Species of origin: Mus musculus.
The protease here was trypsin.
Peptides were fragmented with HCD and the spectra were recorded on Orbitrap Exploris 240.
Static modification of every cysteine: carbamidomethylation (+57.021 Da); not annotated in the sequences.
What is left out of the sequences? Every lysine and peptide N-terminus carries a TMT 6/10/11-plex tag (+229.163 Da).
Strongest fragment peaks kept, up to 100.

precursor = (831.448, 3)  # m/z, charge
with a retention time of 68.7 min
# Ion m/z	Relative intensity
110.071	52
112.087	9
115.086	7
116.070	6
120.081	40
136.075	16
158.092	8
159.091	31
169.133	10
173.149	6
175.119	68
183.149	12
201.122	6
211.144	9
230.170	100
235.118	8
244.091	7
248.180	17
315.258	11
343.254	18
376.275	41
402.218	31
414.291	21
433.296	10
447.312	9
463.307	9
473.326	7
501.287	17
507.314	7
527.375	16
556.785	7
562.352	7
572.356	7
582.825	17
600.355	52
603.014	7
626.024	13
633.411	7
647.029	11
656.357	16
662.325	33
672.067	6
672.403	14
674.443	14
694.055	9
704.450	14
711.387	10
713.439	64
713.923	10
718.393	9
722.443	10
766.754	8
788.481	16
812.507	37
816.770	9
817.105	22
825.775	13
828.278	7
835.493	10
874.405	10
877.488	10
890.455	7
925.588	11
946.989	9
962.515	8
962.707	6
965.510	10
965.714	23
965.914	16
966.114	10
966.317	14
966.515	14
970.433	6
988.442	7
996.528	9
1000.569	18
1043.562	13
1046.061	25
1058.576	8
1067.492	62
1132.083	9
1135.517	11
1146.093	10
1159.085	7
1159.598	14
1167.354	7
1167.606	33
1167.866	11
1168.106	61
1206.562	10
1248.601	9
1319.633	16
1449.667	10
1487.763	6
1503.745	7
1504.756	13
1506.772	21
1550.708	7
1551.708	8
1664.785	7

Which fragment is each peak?
immonium R-NH3 112.087, immonium F 120.081, y1-NH3 158.092, immonium W 159.091, y1 175.119, cleaved tag 230.170, b2 402.218, b3 501.287, a4 572.356, b4 600.355, b5 713.439, b6 812.507, p-NH3^3+ 825.775, y16^2+ 890.455, b7 925.588, y17^2+ 946.989, y9 970.433, y18^2+ 996.528, b18^2+ 1043.562, y19^2+ 1046.061, y10 1067.492, y11-NH3 1206.562, y13-NH3 1449.667, y14-NH3 1550.708, y14-NH3 isotope 1551.708

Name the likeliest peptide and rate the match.
GDVVIVLTGWRPGSGFTNTMR
Confidence: 0.99
Probably mixed in: LALFNPDVSWDR, 2+, precursor 831.45. Ions: b2 414.291, b3 527.375, y5 662.325, b4 674.443, b5 788.481, y7 874.405, y8 988.442, b7 1000.569, y9 1135.517, y10 1248.601, y11 1319.633, b11 1487.763